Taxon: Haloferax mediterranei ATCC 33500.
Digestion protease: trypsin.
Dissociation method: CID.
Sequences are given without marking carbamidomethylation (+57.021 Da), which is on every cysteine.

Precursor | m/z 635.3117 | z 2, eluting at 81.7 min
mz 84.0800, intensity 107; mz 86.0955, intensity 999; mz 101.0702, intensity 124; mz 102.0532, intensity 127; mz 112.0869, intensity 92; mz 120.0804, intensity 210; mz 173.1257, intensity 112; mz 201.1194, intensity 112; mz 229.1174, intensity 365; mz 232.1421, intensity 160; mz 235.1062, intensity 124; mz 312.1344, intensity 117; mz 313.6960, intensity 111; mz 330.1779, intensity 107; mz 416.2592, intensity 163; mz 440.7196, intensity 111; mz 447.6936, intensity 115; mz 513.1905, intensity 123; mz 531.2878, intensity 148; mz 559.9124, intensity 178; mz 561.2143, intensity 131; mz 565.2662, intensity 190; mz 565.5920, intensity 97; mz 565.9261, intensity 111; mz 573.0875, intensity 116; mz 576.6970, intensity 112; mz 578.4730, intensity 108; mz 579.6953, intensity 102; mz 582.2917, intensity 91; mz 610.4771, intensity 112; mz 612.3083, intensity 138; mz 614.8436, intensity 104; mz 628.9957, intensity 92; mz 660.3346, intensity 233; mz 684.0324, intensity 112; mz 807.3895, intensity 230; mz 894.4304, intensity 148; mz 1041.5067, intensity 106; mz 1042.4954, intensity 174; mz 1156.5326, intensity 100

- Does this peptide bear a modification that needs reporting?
  None.

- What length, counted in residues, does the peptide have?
  11 amino acid residues.

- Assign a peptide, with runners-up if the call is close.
  IDFSFEDALGR
Posterior probability: 0.99

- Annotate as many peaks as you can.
  86.0955 L/I immonium | 112.0869 R-17 immonium | 120.0804 F immonium | 201.1194 a_2 | 229.1174 b_2 | 232.1421 y_2 | 235.1062 FS internal | 416.2592 y_4 | 531.2878 y_5 | 660.3346 y_6 | 807.3895 y_7 | 894.4304 y_8 | 1041.5067 y_9 | 1156.5326 y_10